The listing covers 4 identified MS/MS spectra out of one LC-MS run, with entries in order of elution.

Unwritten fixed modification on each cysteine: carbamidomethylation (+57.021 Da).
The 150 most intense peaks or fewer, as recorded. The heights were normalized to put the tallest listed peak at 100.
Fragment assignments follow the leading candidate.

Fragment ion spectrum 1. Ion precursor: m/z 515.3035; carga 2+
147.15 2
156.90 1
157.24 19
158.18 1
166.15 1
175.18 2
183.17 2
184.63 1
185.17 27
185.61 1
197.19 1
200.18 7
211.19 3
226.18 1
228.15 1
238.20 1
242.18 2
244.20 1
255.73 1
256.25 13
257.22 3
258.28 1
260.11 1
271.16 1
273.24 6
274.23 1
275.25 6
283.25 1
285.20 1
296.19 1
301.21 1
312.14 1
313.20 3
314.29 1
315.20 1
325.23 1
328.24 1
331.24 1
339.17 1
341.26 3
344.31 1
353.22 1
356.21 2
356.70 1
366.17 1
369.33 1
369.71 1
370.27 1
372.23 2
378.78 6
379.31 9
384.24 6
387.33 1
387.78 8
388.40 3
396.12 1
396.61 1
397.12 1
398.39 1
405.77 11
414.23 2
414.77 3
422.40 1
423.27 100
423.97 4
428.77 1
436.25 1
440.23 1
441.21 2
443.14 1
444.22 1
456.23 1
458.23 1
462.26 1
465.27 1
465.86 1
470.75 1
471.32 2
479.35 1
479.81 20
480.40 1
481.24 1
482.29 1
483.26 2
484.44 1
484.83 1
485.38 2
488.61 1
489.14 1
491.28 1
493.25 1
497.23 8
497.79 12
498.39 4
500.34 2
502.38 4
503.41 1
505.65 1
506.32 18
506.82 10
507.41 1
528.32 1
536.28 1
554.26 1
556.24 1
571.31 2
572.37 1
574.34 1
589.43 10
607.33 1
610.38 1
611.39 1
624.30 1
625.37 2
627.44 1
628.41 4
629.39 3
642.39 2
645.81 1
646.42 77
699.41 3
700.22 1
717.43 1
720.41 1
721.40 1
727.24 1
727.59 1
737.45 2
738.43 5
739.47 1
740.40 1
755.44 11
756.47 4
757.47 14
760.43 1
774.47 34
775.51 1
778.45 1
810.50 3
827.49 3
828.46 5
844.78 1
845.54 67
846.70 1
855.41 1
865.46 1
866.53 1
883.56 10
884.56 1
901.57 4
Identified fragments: 147.15 -> y1 +K, 275.25 -> y2 +K, 388.40 -> y3 +L, 502.38 -> y4 +N, 589.43 -> y5 +S, 646.42 -> y6 +G, 774.47 -> y7 +Q, 387.78 -> y7^2, 845.54 -> y8 +A, 479.81 -> y9^2 +L, 185.17 -> b2 +AL, 256.25 -> b3 +A, 384.24 -> b4 +Q, 441.21 -> b5 +G, 755.44 -> b8 +SNL, 883.56 -> b9 +K, 571.31 -> y5-18, 628.41 -> y6-18, 757.47 -> y7-17, 827.49 -> y8-18, 828.46 -> y8-17, 738.43 -> b8-17, 157.24 -> a2, 423.27 -> y8^2 or b5-18, 506.32 -> precursor-18^2, 503.41 -> y4 M+1, 572.37 -> y5-18 M+1, 739.47 -> b8-17 M+1, 775.51 -> y7 M+1, 846.70 -> y8 M+1, 884.56 -> b9 M+1
Rank 1: ALAQGSNLKK
Certainty: almost certain
Formula: C44H80N14O14 | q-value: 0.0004 | Order not shown by the fragments: none

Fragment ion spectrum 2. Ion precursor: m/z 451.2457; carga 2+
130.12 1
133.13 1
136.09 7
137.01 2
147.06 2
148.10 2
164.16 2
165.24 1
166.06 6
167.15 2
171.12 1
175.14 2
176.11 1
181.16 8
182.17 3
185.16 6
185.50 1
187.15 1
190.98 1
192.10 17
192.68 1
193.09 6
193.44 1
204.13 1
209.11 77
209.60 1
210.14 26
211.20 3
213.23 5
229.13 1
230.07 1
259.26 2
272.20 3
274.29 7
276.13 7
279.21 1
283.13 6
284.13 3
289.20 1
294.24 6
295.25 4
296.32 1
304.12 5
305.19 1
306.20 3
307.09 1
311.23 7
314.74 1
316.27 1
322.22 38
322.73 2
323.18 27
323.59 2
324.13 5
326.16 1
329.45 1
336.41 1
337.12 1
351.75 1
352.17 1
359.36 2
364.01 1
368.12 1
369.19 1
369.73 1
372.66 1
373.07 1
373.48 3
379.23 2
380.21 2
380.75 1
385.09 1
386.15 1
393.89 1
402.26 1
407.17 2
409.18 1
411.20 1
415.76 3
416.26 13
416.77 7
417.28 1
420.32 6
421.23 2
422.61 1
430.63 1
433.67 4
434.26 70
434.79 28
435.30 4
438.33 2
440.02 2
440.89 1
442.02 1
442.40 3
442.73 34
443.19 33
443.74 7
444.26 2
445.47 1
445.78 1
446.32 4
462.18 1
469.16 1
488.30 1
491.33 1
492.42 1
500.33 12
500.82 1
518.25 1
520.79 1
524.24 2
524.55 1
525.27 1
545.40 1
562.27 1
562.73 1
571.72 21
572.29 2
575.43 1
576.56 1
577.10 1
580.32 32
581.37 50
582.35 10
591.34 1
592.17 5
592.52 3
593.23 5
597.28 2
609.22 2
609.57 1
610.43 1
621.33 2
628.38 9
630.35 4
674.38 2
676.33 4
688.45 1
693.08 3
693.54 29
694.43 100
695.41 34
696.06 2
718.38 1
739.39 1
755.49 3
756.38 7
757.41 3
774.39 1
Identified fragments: 580.32 -> y5, 693.54 -> y6 +L, 209.11 -> b2 +AH, 322.22 -> b3 +L, 379.23 -> b4 +G, 755.49 -> b7 +TQF, 192.10 -> b2-17, 304.12 -> b3-18, 181.16 -> a2, 442.73 -> precursor-18^2, 443.19 -> precursor-17^2
Rank 1: AHLGTQFK
Certainty: almost certain
Formula: C41H64N12O11 | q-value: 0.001 | Order not shown by the fragments: A1-H2, T5-F7

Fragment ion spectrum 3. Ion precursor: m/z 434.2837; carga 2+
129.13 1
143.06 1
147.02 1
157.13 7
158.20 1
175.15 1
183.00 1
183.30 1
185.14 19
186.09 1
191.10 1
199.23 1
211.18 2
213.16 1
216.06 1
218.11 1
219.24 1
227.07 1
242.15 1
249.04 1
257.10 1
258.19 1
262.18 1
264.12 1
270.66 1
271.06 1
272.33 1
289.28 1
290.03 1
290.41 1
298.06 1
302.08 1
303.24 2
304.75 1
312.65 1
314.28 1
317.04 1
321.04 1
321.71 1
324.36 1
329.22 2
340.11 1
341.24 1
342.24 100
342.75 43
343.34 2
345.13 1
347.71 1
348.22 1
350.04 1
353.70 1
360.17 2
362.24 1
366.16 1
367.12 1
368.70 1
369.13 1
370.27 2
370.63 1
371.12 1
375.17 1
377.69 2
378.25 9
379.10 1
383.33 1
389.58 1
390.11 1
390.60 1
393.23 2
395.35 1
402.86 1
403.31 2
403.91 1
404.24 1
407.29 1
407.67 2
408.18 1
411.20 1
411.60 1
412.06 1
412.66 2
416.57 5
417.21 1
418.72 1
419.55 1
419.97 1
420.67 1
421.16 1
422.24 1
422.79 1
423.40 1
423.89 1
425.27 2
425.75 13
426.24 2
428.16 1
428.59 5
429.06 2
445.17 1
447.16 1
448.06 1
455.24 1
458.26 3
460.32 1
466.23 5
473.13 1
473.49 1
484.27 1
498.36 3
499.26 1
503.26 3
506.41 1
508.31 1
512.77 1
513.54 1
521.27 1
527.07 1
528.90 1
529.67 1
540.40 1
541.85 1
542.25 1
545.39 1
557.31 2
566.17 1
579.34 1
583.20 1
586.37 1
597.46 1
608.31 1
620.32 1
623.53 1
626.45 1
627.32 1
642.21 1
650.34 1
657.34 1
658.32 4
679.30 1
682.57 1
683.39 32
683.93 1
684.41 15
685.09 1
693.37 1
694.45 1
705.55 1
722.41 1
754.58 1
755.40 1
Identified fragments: 683.39 -> y7, 342.24 -> y7^2, 377.69 -> y8^2 +A, 185.14 -> b2 +LA, 157.13 -> a2, 425.27 -> precursor-18^2
Rank 1: LAPLLAAAK
Certainty: almost certain
Formula: C41H74N10O10 | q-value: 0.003 | Order not shown by the fragments: P3-K9

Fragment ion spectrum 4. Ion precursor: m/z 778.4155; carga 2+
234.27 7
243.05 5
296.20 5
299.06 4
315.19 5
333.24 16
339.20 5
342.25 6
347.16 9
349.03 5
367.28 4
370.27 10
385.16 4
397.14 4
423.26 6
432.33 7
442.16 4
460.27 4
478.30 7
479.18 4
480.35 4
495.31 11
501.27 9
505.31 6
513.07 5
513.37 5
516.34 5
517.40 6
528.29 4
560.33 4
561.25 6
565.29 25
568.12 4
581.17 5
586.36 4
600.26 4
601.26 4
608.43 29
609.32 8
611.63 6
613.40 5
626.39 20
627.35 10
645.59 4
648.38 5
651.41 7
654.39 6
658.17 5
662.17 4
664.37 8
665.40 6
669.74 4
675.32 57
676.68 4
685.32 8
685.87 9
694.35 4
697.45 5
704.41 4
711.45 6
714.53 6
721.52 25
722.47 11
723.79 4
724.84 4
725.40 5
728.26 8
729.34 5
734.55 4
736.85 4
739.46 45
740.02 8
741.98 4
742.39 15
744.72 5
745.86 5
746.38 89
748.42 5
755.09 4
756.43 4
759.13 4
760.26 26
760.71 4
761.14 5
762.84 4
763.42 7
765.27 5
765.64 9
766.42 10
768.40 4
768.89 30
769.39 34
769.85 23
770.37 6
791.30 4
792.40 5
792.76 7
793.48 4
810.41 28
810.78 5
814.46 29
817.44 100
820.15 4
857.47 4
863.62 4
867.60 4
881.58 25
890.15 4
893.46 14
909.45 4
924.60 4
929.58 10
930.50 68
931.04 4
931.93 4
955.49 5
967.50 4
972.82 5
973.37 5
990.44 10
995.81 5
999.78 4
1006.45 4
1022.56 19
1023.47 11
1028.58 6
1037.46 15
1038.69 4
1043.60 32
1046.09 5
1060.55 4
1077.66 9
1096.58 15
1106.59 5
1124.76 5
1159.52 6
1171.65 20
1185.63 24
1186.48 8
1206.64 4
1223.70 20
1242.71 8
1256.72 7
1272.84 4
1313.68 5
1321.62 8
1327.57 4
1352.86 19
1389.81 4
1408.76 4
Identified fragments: 333.24 -> y3 +EGK, 432.33 -> y4 +V, 561.25 -> y5 +E, 675.32 -> y6 +N, 746.38 -> y7 +A, 817.44 -> y8 +A, 930.50 -> y9 +L, 1043.60 -> y10 +L, 1171.65 -> y11 +Q, 1242.71 -> y12 +A, 1313.68 -> y13 +A, 385.16 -> b4, 626.39 -> b6 +QL, 739.46 -> b7 +L, 810.41 -> b8 +A, 881.58 -> b9 +A, 1223.70 -> b12 +NEV, 1352.86 -> b13 +E, 315.19 -> y3-18, 296.20 -> b3-18, 367.28 -> b4-18, 495.31 -> b5-18, 608.43 -> b6-18, 721.52 -> b7-18, 863.62 -> b9-18, 1106.59 -> b11-18, 1206.64 -> b12-17, 769.39 -> precursor-18^2, 627.35 -> b6 M+1
Rank 1: ELAAQLLAANEVEGK
Certainty: almost certain
Formula: C67H114N18O24 | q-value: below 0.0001 | Order not shown by the fragments: E1-L2, G14-K15

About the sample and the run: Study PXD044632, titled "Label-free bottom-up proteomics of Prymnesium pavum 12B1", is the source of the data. The biological source of the sample is Prymnesium parvum. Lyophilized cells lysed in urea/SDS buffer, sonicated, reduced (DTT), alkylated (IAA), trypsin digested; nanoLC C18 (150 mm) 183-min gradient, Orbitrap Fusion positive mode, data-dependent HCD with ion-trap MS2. Conditions of this sample: strain: 12B1; material: lyophilized cell pellet; extract: tryptic peptides (urea/SDS lysate). The protein sample was treated with trypsin for digestion. The mass spectrometer used was Orbitrap Fusion, with CID as the fragmentation method. MS2 resolution: low (0.5 m/z tolerance).